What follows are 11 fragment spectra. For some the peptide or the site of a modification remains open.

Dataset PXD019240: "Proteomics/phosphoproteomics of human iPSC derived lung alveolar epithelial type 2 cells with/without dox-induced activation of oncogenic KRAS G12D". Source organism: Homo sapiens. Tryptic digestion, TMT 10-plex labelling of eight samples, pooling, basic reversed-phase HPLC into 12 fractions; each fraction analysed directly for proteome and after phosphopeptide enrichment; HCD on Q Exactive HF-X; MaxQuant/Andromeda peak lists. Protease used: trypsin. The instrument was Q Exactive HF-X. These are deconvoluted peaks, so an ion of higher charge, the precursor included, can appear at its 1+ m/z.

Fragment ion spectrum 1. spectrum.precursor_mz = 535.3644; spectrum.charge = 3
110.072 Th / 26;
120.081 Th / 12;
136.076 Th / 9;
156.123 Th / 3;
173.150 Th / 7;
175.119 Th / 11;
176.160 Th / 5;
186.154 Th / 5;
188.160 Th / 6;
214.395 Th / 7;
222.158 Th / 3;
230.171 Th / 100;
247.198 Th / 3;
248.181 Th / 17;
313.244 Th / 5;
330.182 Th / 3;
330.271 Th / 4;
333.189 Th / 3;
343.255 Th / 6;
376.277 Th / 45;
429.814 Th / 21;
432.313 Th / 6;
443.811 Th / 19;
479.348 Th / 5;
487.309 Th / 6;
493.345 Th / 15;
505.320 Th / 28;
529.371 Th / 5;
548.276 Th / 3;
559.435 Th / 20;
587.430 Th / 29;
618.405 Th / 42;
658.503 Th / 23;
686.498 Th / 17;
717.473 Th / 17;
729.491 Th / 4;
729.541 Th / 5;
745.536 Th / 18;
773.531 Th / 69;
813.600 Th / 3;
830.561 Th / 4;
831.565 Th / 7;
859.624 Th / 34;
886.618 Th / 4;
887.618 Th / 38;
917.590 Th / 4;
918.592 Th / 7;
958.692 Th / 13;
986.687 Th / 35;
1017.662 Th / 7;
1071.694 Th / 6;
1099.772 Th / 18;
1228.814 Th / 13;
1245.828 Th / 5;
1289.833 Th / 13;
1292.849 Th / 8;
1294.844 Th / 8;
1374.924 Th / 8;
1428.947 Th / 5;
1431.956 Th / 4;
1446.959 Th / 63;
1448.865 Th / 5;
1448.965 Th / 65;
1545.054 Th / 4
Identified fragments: 376.277 = y1 +K(+229.16), 505.320 = y2 +E, 618.405 = y3 +L, 717.473 = y4 +V, 830.561 = y5 +L, 917.590 = y6 +S, 587.430 = b1 +(+229.16)-K(+229.16), 686.498 = b2 +V, 773.531 = b3 +S, 886.618 = b4 +L, 443.811 = b4²⁺, 493.345 = b5²⁺ +V, 487.309 = y2-H2O, 559.435 = a1, 658.503 = a2, 745.536 = a3, 230.171 = tag ion, 831.565 = y5 M+1, 887.618 = b4 M+1, 918.592 = y6 M+1
Top candidate: (+229.16)-K(+229.16)VSLVLEK(+229.16) at M+1 (very strong, 99%)
Formula: C66[13C]12H138N13[15N]3O18
Bond coverage: 7 of 7
Protein match: Cingulin (CGN, Q9P2M7)
Protein positions: 336-343
Organism: Homo sapiens
Precursor neutral mass: 1603.071 Da (M+1 peak)
Order not fixed by the main ion series: none

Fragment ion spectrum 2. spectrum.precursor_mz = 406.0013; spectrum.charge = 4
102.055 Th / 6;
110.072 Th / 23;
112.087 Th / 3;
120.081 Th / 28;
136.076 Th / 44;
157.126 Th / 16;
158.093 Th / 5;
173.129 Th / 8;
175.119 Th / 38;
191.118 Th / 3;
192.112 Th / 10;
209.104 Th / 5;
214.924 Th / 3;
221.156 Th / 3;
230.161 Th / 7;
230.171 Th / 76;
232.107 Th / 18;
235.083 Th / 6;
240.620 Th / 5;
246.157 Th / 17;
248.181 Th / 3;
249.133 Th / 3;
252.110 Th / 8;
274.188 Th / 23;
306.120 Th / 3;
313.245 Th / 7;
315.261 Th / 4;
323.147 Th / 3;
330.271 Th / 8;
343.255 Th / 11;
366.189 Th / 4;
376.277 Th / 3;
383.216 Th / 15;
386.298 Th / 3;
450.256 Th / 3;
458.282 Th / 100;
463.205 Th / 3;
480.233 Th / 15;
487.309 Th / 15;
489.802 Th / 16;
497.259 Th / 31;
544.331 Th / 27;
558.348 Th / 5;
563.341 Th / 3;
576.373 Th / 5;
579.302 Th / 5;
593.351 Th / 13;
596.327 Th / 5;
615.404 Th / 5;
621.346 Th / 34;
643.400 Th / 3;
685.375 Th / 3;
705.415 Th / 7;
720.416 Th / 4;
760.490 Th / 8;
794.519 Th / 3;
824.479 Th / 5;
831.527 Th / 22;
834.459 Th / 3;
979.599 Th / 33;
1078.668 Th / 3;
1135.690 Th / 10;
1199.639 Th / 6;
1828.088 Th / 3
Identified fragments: 175.119 = y1 +R, 274.188 = y2 +V, 760.490 = y4 +K(+229.16)E, 831.527 = y5 +A, 489.802 = y6²⁺ +F, 487.309 = b2 +K(+229.16)E, 544.331 = b3 +G, 643.400 = b4 +V, 158.093 = y1-NH3, 330.271 = a1, 615.404 = a4, 558.348 = internal AK(+229.16)E, 576.373 = internal FAK(+229.16), 705.415 = internal FAK(+229.16)E, 102.055 = immonium E, 112.087 = immonium R-NH3, 120.081 = immonium F, 230.171 = tag ion
Top candidate: K(+229.16)EGVFAK(+229.16)EVR (moderate, 70%); alternatively (+229.16)-KEGVFAK(+229.16)EVR (very weak, 30%)
Protein match: Fatty acid synthase (FASN, P49327)
Protein positions: 667-676
Organism: Homo sapiens
Precursor neutral mass: 1619.976 Da

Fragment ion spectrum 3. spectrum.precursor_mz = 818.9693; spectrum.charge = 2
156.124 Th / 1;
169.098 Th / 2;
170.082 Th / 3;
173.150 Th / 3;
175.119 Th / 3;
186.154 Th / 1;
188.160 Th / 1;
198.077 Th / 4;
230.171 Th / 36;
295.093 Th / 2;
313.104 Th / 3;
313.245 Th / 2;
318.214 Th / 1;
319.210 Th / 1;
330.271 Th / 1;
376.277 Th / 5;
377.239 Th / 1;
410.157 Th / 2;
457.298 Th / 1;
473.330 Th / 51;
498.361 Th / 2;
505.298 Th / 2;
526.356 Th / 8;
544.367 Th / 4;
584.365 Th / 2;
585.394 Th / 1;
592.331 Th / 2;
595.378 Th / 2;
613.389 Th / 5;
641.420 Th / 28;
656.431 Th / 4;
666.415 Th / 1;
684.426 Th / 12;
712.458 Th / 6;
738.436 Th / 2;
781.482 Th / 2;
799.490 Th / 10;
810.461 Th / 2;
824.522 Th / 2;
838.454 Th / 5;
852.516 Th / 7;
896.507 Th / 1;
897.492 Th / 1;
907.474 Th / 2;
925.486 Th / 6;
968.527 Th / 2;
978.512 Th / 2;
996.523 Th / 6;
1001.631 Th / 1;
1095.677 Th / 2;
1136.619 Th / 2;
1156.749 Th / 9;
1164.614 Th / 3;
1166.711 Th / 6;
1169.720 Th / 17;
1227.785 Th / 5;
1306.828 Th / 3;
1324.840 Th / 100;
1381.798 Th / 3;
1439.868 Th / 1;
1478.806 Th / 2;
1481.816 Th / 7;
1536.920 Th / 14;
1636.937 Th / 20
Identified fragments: 376.277 = y1 +K(+229.16), 473.330 = y2 +P, 544.367 = y3 +A, 641.420 = y4 +P, 712.458 = y5 +A, 799.490 = y6 +S, 838.454 = b5, 925.486 = b6 +S, 996.523 = b7 +A, 1164.614 = b9 +PA, 526.356 = y3-H2O, 781.482 = y6-H2O, 505.298 = y7-H2O²⁺, 592.331 = b4-H2O, 907.474 = b6-H2O, 978.512 = b7-H2O, 897.492 = a6, 968.527 = a7, 1136.619 = a9, 810.461 = prec-NH3²⁺, 1636.937 = prec, 230.171 = tag ion
Top candidate: (+229.16)-PDPAK(+100.02)SAPAPK(+229.16) (strong, 85%); alternatively none of these (very weak, 15%)
Formula: C68[13C]8H123N15[15N]2O22
Bond coverage: 6 of 10
Precursor neutral mass: 1635.924 Da
Order not fixed by the main ion series: P1-K5

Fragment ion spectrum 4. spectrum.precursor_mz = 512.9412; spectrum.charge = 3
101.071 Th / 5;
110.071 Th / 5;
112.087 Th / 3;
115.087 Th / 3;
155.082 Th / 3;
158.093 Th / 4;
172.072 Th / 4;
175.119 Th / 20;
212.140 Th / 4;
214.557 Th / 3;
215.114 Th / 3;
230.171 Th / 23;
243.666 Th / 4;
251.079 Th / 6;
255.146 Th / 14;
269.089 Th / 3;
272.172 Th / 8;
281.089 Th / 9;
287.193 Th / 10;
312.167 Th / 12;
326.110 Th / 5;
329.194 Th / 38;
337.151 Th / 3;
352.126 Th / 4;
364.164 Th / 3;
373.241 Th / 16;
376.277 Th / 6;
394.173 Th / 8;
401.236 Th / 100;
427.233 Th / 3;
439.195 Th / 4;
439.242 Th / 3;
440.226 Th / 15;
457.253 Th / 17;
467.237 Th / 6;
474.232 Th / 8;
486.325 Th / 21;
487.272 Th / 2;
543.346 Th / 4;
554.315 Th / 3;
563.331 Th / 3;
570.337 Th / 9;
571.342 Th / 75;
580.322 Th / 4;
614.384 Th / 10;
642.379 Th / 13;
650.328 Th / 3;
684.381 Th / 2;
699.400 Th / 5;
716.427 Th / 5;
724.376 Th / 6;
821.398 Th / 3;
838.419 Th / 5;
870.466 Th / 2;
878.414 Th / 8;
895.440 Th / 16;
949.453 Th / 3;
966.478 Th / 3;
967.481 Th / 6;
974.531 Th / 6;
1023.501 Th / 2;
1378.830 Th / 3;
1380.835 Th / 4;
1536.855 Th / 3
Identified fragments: 175.119 = y1 +R, 272.172 = y2 +P, 329.194 = y3 +G, 457.253 = y4 +Q, 570.337 = y5 +L, 724.376 = y7 +GN(-17.03), 838.419 = y8 +N, 895.440 = y9 +G, 966.478 = y10 +A, 1023.501 = y11 +G, 287.193 = b1 +(+229.16)-G, 401.236 = b2 +N, 571.342 = b4 +LG, 642.379 = b5 +A, 699.400 = b6 +G, 870.466 = b8 +NG, 967.481 = b9 +N(-17.03), 158.093 = y1-NH3, 255.146 = y2-NH3, 312.167 = y3-NH3, 439.242 = y4-H2O, 440.226 = y4-NH3, 650.328 = y6-NH3, 821.398 = y8-NH3, 878.414 = y9-NH3, 554.315 = b4-NH3, 373.241 = a2, 486.325 = a3, 543.346 = a4, 614.384 = a5, 155.082 = internal GP, 172.072 = internal GN, 269.089 = internal NGN(-17.03), 326.110 = internal GNGN(-17.03), 101.071 = immonium Q, 112.087 = immonium R-NH3, 230.171 = tag ion
Top candidate: (+229.16)-GNLGAGNGN(-17.03)LQGPR (moderate, 70%); alternatively none of these (very weak, 30%)
Precursor neutral mass: 1535.802 Da

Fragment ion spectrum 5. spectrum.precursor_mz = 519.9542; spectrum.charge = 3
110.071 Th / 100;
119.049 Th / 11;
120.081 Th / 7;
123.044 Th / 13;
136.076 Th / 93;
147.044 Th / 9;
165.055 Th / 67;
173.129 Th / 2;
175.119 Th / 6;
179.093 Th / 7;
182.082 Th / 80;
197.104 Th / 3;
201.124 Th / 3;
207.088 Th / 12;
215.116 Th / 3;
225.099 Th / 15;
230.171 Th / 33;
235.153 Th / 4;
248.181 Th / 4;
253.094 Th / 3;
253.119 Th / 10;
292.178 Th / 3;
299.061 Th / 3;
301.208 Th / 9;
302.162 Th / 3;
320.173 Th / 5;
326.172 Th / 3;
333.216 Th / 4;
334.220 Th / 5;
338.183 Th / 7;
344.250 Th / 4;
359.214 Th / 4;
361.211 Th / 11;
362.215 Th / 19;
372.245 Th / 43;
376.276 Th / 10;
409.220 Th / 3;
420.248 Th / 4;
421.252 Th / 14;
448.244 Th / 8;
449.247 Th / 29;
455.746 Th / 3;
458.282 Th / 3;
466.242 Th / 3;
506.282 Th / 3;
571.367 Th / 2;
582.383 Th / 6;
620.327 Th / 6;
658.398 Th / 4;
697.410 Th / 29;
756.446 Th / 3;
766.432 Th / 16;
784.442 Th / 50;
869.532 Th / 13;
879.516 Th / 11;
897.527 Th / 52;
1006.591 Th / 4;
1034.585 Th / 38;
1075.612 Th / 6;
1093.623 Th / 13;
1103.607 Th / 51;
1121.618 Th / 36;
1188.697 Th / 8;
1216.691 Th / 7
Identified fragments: 182.082 = y1 +Y, 253.119 = y2 +A, 301.208 = b1 +(+229.16)-A, 372.245 = b2 +A, 582.383 = b4 +PL, 697.410 = b5 +D, 784.442 = b6 +S, 897.527 = b7 +I, 1034.585 = b8 +H, 1121.618 = b9 +S, 620.327 = y12-H2O²⁺, 766.432 = b6-H2O, 879.516 = b7-H2O, 1103.607 = b9-H2O, 1216.691 = b10-H2O, 344.250 = a2, 756.446 = a6, 869.532 = a7, 1006.591 = a8, 1093.623 = a9, 173.129 = internal SI-CO, 197.104 = internal HS-CO, 201.124 = internal SI, 207.088 = internal HS-H2O, 225.099 = internal HS, 320.173 = internal SIH-H2O, 326.172 = internal PLD, 338.183 = internal SIH, 409.220 = internal HSLA, 110.071 = immonium H, 136.076 = immonium Y, 230.171 = tag ion
Top candidate: (+229.16)-AAPLDSIHSLAAY (very strong, 99%)
Formula: C68[13C]4H113N16[15N]O21
Bond coverage: 10 of 12
Protein match: Fatty acid synthase (FASN, P49327)
Protein positions: 2276-2288
Organism: Homo sapiens
Precursor neutral mass: 1556.841 Da
Cleavage: one end was not made by the enzyme
Order not fixed by the main ion series: P3-L4, L10-A11

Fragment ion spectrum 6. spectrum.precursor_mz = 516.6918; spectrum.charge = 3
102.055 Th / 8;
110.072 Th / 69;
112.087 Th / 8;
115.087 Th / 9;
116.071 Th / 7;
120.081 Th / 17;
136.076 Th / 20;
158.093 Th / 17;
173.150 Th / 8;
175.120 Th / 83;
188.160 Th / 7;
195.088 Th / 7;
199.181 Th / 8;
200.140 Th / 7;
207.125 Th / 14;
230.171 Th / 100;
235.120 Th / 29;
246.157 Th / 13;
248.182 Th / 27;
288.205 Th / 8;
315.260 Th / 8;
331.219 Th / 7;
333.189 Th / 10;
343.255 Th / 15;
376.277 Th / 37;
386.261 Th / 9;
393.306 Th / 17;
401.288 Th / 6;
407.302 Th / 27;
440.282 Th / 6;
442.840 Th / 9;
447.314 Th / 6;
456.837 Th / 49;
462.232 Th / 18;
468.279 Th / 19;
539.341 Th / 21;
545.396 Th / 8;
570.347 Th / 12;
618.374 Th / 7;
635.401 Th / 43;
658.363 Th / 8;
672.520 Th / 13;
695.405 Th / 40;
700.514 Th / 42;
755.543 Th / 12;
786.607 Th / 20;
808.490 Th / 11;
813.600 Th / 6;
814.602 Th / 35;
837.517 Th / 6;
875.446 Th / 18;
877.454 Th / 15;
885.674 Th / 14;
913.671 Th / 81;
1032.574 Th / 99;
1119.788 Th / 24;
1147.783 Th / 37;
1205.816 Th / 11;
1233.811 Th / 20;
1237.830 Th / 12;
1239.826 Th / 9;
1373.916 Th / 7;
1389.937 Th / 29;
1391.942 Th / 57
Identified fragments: 175.120 = y1 +R, 288.205 = y2 +L, 401.288 = y3 +L, 635.401 = y5 +PH, 343.255 = b1 +(+229.16)-L, 700.514 = b2 +K(+229.16), 813.600 = b3 +I, 407.302 = b3²⁺, 456.837 = b4²⁺ +V, 158.093 = y1-NH3, 618.374 = y5-NH3, 315.260 = a1, 672.520 = a2, 110.072 = immonium H, 112.087 = immonium R-NH3, 230.171 = tag ion, 814.602 = b3 M+1
Top candidate: (+229.16)-LK(+229.16)IVPHLLR at M+1 (very strong, 99%)
Formula: C68[13C]8H133N17[15N]2O14
Bond coverage: 7 of 8
Protein match: Proteasome adapter and scaffold protein ECM29 (ECPAS, Q5VYK3)
Protein positions: 335-343
Organism: Homo sapiens
Precursor neutral mass: 1547.054 Da (M+1 peak)
Order not fixed by the main ion series: P5-H6

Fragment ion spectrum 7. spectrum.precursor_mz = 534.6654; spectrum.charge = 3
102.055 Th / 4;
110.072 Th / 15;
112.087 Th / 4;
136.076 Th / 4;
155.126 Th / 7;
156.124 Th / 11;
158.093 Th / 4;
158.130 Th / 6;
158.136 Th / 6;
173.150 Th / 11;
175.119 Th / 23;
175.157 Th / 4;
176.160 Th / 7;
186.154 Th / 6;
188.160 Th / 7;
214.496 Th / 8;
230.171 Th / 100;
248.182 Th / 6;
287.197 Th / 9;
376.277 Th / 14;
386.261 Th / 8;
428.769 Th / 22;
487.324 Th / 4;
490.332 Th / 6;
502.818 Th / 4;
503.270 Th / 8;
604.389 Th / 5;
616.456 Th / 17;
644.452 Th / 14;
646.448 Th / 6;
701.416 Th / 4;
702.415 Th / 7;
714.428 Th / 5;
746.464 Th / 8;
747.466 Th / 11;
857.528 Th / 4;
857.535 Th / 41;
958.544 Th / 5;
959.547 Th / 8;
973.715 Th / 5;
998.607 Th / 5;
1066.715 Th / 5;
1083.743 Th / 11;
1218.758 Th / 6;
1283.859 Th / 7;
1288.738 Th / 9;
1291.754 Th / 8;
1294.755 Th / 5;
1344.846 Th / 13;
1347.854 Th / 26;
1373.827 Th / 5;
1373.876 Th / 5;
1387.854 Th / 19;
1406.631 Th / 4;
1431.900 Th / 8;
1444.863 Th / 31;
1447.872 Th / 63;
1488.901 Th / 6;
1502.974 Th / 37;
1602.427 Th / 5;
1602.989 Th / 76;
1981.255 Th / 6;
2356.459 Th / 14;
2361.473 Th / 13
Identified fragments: 376.277 = y1 +K(+229.16), 604.389 = y2 +K(+100.02), 746.464 = y4 +AA, 958.544 = y6 +PD, 644.452 = b2 +(+229.16)-GK(+229.16), 428.769 = b4²⁺ +PD, 998.607 = b6 +AA, 616.456 = a2, 230.171 = tag ion
Top candidate: (+229.16)-GK(+229.16)PDAAK(+100.02)K(+229.16) (weak, 40%); alternatively none of these (weak, 60%)
Precursor neutral mass: 1600.974 Da

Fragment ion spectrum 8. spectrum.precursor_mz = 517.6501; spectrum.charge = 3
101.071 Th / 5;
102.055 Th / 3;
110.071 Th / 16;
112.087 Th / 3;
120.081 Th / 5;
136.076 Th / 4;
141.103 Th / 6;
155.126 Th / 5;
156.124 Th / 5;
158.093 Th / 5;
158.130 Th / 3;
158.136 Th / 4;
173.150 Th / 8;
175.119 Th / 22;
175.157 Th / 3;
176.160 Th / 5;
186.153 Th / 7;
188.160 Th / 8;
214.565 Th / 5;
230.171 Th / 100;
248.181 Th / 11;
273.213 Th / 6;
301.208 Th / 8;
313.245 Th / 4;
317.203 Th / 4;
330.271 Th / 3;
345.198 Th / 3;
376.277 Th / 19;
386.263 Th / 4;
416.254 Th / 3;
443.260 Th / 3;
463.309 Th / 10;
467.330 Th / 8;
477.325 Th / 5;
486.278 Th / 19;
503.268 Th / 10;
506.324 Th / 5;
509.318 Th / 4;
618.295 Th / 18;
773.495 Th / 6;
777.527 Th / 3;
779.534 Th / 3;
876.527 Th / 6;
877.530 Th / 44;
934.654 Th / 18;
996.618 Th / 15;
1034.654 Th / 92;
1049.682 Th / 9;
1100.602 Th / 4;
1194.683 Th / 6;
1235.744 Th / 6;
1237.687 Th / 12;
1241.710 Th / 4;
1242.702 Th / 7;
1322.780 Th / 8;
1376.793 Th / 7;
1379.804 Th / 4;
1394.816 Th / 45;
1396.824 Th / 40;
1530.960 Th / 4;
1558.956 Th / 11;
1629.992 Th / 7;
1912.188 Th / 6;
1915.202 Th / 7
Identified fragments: 376.277 = y1 +K(+229.16), 463.309 = y2 +S, 467.330 = y4²⁺ +IK(+229.16), 317.203 = b1 +(+229.16)-S, 503.268 = b3 +AD, 618.295 = b4 +D, 230.171 = tag ion
Top candidate: (+229.16)-SADDIK(+229.16)SK(+229.16) (moderate, 80%); alternatively none of these (very weak, 20%)
Precursor neutral mass: 1549.928 Da

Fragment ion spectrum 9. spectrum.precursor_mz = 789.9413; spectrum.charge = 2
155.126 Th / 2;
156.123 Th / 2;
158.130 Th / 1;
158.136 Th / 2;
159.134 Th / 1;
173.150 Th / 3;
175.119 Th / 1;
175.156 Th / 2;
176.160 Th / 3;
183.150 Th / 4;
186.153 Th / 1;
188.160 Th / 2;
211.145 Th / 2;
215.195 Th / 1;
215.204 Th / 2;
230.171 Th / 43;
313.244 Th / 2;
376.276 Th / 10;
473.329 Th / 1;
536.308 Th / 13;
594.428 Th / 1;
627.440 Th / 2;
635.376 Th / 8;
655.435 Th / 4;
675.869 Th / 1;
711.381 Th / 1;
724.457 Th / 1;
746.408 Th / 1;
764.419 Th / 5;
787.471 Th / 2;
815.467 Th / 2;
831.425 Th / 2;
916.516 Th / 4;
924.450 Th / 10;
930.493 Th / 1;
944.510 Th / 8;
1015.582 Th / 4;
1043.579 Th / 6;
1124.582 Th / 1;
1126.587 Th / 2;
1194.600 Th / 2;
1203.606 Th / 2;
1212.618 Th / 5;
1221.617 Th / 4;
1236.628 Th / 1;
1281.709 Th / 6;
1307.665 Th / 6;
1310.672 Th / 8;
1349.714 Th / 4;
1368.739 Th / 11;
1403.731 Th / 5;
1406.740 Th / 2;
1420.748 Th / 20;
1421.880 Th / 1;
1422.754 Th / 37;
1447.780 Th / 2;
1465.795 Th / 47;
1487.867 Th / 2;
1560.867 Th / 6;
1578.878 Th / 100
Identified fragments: 376.276 = y1 +K(+229.16), 536.308 = y2 +C(+57.02), 635.376 = y3 +V, 764.419 = y4 +E, 924.450 = y5 +C(+57.02), 1281.709 = y6 +K(+229.16), 1368.739 = y7 +S, 1465.795 = y8 +P, 211.145 = b2 +LP, 655.435 = b4 +SK(+229.16), 815.467 = b5 +C(+57.02), 944.510 = b6 +E, 1043.579 = b7 +V, 1203.606 = b8 +C(+57.02), 746.408 = y4-H2O, 675.869 = y7-H2O²⁺, 1447.780 = y8-H2O, 183.150 = a2, 627.440 = a4, 787.471 = a5, 916.516 = a6, 1015.582 = a7, 1578.878 = prec, 831.425 = internal PSK(+229.16)C(+57.02)E, 930.493 = internal PSK(+229.16)C(+57.02)EV, 230.171 = tag ion
Top candidate: LPSK(+229.16)C(+57.02)EVC(+57.02)K(+229.16) (very strong, 99%)
Formula: C62[13C]8H121N15[15N]2O19S2
Bond coverage: 8 of 8
Precursor neutral mass: 1577.868 Da
Order not fixed by the main ion series: none

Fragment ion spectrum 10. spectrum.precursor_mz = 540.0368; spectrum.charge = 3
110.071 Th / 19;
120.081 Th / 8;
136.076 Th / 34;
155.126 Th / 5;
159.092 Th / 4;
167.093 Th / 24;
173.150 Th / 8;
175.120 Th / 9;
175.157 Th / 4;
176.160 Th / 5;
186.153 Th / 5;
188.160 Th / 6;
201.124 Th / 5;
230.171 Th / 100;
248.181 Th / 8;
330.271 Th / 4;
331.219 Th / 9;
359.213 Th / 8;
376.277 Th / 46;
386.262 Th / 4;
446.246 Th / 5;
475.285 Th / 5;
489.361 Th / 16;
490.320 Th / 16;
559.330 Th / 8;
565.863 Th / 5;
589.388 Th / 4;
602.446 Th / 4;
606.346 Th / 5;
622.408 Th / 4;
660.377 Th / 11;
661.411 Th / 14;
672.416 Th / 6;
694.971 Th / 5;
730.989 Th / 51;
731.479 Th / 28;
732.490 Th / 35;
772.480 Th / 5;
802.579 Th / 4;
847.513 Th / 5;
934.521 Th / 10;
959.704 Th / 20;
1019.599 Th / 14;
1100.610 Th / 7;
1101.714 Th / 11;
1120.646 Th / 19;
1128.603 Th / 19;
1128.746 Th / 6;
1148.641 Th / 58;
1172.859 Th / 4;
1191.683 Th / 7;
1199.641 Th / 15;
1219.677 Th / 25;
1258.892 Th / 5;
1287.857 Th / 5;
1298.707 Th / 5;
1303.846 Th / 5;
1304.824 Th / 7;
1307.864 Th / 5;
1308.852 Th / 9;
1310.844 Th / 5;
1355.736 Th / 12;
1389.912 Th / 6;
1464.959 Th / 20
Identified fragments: 376.277 = y1 +K(+229.16), 489.361 = y2 +I, 1258.892 = y7, 359.213 = b1 +(+229.16)-E, 446.246 = b2 +S, 559.330 = b3 +L, 672.416 = b4 +L, 1128.746 = b6 +VK(+229.16), 331.219 = a1, 230.171 = tag ion
Top candidate: (+229.16)-ESLLVK(+229.16)IK(+229.16) at M+1 (strong, 85%); alternatively none of these (very weak, 15%)
Formula: C67[13C]12H140N13[15N]3O18
Bond coverage: 6 of 7
Protein match: Desmoplakin (DSP, P15924)
Protein positions: 1813-1820
Organism: Homo sapiens
Precursor neutral mass: 1617.089 Da (M+1 peak)
Order not fixed by the main ion series: V5-K6

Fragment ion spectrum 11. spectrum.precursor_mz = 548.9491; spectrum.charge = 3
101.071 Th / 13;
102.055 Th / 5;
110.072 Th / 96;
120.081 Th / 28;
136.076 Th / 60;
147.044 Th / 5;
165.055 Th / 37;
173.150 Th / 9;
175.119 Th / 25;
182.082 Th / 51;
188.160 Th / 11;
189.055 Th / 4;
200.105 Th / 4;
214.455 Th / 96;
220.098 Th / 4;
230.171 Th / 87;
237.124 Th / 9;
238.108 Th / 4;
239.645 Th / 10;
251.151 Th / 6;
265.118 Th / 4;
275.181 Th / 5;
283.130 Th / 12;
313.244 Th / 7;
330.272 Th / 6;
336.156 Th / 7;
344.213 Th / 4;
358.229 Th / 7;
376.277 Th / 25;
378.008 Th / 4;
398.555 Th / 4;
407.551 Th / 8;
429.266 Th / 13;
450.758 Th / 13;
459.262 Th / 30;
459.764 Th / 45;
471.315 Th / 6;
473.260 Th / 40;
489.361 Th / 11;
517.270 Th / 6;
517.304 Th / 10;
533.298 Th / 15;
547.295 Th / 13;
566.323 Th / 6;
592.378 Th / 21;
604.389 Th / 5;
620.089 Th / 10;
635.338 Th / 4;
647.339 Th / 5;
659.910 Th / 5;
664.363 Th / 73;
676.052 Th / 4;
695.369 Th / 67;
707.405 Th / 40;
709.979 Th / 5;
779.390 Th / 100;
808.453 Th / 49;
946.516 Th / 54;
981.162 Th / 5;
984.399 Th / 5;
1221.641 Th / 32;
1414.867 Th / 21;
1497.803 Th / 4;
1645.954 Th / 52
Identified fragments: 182.082 = y1 +Y, 283.130 = y2 +T, 429.266 = b2 +(+229.16)-AQ, 566.323 = b3 +H, 695.369 = b4 +E, 808.453 = b5 +L, 473.260 = b6²⁺ +H, 265.118 = y2-H2O, 336.156 = y3-H2O, 101.071 = immonium Q, 102.055 = immonium E, 110.072 = immonium H, 120.081 = immonium F, 136.076 = immonium Y, 230.171 = tag ion
Top candidate: (+229.16)-AQHELHFQAATY (very strong, 99%)
Formula: C72[13C]4H110N19[15N]O21
Bond coverage: 7 of 11
Protein match: Protein FMC1 homolog (FMC1, Q96HJ9)
Protein positions: 55-66
Organism: Homo sapiens
Precursor neutral mass: 1643.825 Da
Cleavage: one end was not made by the enzyme
Order not fixed by the main ion series: A1-Q2, F7-A10